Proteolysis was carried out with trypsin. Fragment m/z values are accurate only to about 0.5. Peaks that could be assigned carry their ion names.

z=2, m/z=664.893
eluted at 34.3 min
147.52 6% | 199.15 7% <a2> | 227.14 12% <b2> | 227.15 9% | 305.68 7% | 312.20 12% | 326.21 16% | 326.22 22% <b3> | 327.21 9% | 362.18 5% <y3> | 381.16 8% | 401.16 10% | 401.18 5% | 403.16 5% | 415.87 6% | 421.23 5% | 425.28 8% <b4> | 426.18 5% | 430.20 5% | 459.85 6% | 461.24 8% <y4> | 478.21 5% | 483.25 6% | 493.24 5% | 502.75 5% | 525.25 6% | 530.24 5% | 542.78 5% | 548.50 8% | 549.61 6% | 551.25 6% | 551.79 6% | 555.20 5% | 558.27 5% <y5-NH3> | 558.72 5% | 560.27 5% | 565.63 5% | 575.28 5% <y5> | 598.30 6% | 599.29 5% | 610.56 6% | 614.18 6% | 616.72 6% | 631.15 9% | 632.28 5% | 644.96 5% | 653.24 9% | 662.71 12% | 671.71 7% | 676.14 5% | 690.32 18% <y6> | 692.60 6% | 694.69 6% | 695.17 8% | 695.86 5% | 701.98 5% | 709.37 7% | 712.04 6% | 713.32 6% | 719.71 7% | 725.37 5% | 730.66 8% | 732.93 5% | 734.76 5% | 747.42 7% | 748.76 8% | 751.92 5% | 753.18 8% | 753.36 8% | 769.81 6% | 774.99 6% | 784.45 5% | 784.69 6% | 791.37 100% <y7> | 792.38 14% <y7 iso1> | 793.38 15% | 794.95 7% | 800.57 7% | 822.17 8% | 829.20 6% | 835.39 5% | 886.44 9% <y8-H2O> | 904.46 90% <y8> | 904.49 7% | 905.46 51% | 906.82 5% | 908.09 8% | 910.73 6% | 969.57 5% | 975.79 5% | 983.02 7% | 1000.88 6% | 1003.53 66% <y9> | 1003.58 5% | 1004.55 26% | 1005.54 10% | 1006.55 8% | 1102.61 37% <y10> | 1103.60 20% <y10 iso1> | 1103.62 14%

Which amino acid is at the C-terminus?
Lysine [K].

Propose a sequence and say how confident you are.
ILVVLTDNVQSK
Probability correct: 99%

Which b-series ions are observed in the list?
b2, b3 and b4.

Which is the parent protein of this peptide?
60S large subunit ribosomal protein uL10 (A0A7L5NT17), residues 48 to 59.

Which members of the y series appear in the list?
y3, y4, y5, y6, y7, y8, y9 and y10.

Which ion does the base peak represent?
Peak m/z 791.37 -> y7: the last 7 residues (TDNVQSK), charge 1+.